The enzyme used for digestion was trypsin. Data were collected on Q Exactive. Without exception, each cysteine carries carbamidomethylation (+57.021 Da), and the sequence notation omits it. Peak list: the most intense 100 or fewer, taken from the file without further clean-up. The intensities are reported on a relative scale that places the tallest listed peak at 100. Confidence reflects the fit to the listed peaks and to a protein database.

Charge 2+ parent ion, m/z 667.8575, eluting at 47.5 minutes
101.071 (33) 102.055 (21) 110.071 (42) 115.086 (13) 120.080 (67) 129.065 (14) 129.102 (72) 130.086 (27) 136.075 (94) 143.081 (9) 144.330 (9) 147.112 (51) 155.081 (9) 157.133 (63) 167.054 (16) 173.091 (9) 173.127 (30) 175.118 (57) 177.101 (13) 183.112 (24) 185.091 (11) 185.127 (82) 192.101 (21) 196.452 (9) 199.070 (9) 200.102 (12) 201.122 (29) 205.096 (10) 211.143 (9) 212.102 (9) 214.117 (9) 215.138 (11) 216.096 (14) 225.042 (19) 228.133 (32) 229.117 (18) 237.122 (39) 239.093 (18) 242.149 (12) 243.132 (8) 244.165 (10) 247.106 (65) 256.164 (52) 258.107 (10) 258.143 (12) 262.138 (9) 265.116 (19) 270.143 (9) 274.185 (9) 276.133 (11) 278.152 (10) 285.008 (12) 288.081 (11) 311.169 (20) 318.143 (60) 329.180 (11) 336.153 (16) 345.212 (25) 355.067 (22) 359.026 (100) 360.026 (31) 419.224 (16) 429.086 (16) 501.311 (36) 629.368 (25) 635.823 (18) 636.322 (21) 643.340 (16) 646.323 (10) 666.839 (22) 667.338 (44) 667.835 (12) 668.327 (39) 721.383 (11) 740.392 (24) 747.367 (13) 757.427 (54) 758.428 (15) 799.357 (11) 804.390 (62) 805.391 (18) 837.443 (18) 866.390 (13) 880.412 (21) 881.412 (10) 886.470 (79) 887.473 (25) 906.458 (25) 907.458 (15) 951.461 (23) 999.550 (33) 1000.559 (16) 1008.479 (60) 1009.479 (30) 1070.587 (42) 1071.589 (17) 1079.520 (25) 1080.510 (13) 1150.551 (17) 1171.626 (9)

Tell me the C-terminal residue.
That is arginine (R).

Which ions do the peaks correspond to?
imm(Q) = 101.071, imm(E) = 102.055, imm(Y) = 136.075, y1 = 175.118, internal-GVA = 228.133, a2 = 237.122, b2-H2O = 247.106, b2 = 265.116, y2 = 274.185, b3-H2O = 318.143, b3 = 336.153, y5 = 501.311, y6 = 629.368, y7 = 757.427, y7 M+1 = 758.428, y8 = 886.470, y8 M+1 = 887.473, y9 = 999.550, y9 M+1 = 1000.559, y10 = 1070.587, y10 M+1 = 1071.589, y11 = 1171.626

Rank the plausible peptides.
YTALEQQGVAVR (0.99)

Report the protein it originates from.
peptidylprolyl isomerase (FKBP15, A0A671YV90), residues 969 to 980.

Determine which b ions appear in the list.
b2 and b3.

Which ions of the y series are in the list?
y1, y2, y5, y6, y7, y8, y9, y10 and y11.